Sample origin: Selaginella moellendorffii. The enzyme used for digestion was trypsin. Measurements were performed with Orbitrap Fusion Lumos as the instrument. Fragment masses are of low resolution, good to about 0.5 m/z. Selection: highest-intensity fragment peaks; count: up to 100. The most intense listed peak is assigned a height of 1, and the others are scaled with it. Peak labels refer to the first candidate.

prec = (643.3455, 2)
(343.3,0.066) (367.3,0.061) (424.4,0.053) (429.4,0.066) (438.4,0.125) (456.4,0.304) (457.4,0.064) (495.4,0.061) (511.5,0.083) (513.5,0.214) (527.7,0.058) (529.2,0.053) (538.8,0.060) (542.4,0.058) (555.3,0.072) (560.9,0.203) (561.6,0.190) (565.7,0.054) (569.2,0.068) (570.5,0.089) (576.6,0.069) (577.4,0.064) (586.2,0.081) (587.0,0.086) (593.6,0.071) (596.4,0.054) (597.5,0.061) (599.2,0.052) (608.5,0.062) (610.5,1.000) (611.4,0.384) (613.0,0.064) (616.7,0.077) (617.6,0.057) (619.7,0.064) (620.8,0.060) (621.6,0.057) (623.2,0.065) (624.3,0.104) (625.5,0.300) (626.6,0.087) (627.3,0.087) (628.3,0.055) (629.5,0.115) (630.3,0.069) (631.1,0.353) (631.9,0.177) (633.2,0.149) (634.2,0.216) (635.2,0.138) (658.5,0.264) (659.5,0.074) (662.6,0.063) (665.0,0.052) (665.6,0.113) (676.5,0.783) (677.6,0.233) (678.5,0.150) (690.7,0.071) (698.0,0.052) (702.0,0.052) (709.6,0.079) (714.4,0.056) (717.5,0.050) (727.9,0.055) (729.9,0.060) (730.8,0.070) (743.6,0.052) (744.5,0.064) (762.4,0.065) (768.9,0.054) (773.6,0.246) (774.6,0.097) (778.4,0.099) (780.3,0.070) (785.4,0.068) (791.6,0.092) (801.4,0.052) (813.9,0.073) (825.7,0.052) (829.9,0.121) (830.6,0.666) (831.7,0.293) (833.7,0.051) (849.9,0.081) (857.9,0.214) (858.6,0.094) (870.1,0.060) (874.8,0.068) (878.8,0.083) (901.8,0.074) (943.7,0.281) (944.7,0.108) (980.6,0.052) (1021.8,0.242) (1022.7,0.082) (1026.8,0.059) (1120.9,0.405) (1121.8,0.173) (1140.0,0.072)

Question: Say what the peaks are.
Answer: [(610.5, "y5"), (676.5, "b7"), (830.6, "y7"), (1120.9, "b11"), (611.4, "y5 iso1"), (456.4, "b5"), (831.7, "y7 iso1"), (943.7, "y8"), (658.5, "b7-H2O"), (773.6, "y6 or b8"), (1021.8, "b10"), (677.6, "b7 iso1"), (513.5, "y4 or b6"), (1121.8, "b11 iso1"), (438.4, "b5-H2O"), (944.7, "y8 iso1"), (1022.7, "b10 iso1"), (659.5, "b7-H2O iso1"), (874.8, "b9"), (343.3, "b4"), (457.4, "b5 iso1")]

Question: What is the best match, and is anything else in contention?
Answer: ASIALGYPTFVF
Probability: 99%

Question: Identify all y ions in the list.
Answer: y5, y7 and y8.